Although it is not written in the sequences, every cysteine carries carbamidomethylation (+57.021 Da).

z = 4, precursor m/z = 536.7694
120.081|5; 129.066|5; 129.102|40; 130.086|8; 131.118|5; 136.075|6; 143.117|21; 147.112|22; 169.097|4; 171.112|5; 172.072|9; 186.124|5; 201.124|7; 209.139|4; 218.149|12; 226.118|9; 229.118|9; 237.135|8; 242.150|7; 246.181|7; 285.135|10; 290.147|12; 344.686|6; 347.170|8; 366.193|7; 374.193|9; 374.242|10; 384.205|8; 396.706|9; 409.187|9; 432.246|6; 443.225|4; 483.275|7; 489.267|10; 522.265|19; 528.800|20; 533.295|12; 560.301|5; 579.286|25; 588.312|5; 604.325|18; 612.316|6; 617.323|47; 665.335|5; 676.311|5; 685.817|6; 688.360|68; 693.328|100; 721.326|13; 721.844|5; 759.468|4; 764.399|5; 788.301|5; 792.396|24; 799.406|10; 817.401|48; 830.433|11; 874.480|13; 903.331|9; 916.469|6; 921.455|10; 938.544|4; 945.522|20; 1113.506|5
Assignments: 147.112 y1, 246.181 y2, 432.246 y4, 533.295 y5, 604.325 y6, 285.135 b2, 384.205 b3, 483.275 b4, 612.316 b5, 685.817 b11++, 721.326 b12++, 129.102 y1-H2O, 130.086 y1-NH3, 921.455 y17-H2O++, 366.193 b3-H2O, 120.081 imm F
Proposed peptides:
* HFVVEENEEKEAVATGEVK (99%)
Formula: C93H146N24O34; Calculated monoisotopic mass: 2143.0433 Da; Explained intensity: 22%; Bonds covered: 11 of 18; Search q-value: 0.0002; Protein match: Piwi domain-containing protein (CELE_Y104H12D.2, Q9N5A2); Residues: 167-185; Protein's organism: Caenorhabditis elegans; Precursor neutral mass: 2143.048 Da; Residues whose order the peaks leave open: H1-F2, E6-E11, G16-E17

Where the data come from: Sample organism: Caenorhabditis elegans. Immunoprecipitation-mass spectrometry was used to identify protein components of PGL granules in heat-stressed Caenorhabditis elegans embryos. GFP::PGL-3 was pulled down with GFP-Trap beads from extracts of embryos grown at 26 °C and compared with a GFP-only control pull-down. Recorded for this sample: material: embryos; treatment: heat stress (26 °C); extract: GFP-Trap immunoprecipitation. Proteolytic enzyme: trypsin. Instrument: Orbitrap Exploris 480, HCD.